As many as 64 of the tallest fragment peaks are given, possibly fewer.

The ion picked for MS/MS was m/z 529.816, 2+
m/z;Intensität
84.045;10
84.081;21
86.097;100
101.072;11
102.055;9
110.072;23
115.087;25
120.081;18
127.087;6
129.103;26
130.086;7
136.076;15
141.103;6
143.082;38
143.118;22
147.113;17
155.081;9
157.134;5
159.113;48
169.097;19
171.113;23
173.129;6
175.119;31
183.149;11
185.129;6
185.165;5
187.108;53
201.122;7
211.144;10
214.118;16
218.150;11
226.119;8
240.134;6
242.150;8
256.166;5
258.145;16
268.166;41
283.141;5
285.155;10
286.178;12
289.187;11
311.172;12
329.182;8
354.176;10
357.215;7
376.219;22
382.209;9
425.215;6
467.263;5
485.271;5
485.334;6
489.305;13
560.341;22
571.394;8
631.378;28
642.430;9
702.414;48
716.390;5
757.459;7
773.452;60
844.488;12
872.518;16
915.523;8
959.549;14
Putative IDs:
#1 VSVAAAALSAAK (99%)
Share of listed intensity explained: 73%; Backbone bonds with an ion: 11 of 11; Neutral mass: 1057.617 Da
Identified fragments: K-NH3 immonium 84.081; L/I immonium 86.097; int AA-CO 115.087; y(1)-H2O 129.103; y(1)-NH3 130.086; int AA 143.082; int VA-CO 143.118; y(1) 147.113; int AL-CO 157.134; a(2) 159.113; b(2)-H2O 169.097; int VA 171.113; int AL 185.129; b(2) 187.108; y(2)-NH3 201.122; int AAA 214.118; y(2) 218.150; int SVA-H2O 240.134; int VAA 242.150; int AAL 256.166; int SVA 258.145; b(3)-H2O 268.166; int AAAA 285.155; b(3) 286.178; y(3) 289.187; int SVAA 329.182; b(4) 357.215; y(4) 376.219; y(5) 489.305; y(6) 560.341; y(7) 631.378; y(8) 702.414; y(9) 773.452; y(10) 872.518; y(11) 959.549

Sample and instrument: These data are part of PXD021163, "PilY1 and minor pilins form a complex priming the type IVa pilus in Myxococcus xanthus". Organism(s): Myxococcus xanthus DK 1622. Recorded for this sample: strain: DK1622 derivative. Digested with trypsin. Mass spectrometer: Q Exactive.